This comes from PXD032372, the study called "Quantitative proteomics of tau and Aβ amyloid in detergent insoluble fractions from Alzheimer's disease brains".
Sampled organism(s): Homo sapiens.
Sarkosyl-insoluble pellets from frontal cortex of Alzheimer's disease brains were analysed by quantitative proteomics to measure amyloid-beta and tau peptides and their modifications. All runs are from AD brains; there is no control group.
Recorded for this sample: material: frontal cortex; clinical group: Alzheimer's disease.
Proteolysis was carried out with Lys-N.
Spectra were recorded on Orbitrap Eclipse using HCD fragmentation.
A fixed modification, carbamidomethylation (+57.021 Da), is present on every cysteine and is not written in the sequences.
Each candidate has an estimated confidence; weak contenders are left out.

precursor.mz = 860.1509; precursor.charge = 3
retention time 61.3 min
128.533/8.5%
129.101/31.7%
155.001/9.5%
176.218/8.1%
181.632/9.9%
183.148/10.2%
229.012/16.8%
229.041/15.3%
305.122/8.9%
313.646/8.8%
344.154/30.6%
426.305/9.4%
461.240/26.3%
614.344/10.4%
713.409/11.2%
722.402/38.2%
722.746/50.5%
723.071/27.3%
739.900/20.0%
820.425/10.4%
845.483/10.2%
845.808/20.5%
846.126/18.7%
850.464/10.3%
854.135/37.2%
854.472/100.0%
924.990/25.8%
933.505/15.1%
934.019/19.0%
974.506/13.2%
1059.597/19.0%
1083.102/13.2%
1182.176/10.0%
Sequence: KAVDSLVPIGRGQRELIIGDRQTG
Reliability: tentative, 60%
Precursor neutral mass: 2577.431 Da
Annotated peaks: 461.240 (y4) | 614.344 (b6) | 713.409 (b7) | 854.135 (precursor-H2O³⁺) | 854.472 (precursor-NH3³⁺) | 924.990 (y17-NH3²⁺) | 933.505 (y17²⁺) | 1059.597 (b20²⁺) | 1083.102 (y20²⁺)